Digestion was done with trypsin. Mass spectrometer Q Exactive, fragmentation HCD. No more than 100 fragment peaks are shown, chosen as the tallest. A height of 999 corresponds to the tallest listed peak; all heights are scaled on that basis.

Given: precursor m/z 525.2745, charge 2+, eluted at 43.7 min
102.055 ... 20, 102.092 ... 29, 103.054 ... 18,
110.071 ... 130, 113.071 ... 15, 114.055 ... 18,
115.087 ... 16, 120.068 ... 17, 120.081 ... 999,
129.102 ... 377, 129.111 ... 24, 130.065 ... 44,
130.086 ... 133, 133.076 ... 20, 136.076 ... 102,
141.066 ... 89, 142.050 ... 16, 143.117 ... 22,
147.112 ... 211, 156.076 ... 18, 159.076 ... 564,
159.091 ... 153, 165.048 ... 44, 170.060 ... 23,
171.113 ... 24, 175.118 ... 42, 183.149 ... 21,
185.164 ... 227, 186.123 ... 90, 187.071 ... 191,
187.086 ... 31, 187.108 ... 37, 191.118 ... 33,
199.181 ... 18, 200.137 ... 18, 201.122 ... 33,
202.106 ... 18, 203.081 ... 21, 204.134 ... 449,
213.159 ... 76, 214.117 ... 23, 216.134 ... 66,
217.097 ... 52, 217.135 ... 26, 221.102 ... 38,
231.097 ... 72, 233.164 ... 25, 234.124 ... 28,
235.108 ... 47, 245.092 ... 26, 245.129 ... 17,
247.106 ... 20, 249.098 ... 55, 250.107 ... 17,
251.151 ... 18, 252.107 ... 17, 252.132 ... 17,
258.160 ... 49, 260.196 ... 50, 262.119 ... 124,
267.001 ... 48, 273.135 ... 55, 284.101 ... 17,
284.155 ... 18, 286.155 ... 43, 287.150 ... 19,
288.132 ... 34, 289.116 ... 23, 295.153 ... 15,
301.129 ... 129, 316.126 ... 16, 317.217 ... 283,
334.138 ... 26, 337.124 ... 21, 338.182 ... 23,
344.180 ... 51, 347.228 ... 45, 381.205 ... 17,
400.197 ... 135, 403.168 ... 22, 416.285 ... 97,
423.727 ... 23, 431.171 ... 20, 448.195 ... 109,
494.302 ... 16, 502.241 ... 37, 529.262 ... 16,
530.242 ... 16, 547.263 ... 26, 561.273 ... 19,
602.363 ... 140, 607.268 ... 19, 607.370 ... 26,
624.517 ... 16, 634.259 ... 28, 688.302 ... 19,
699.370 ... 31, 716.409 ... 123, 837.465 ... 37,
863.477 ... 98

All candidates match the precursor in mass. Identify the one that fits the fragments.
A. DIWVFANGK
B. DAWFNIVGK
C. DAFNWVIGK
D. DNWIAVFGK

It is C, DAFNWVIGK. Looking at matched b and y ions, we get 2 for A, 6 for B, 10 for C and 2 for D.

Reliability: almost certain, 99%
Assignments:
120.081: imm F
129.102: y1-H2O
130.086: y1-NH3
143.117: internal IG-CO
147.112: y1
159.076: a2
159.091: imm W
171.113: internal IG
185.164: internal VI-CO
186.123: y2-H2O
187.071: b2
187.108: y2-NH3
204.134: y2
213.159: internal VI
234.124: internal FN-CO
258.160: internal WV-CO
262.119: internal FN
273.135: internal NW-CO
286.155: internal WV
301.129: internal NW
316.126: b3-H2O
317.217: y3
334.138: b3
400.197: internal NWV
416.285: y4
423.727: y7-NH3++
448.195: internal FNW
547.263: internal FNWV
602.363: y5
634.259: b5
716.409: y6
863.477: y7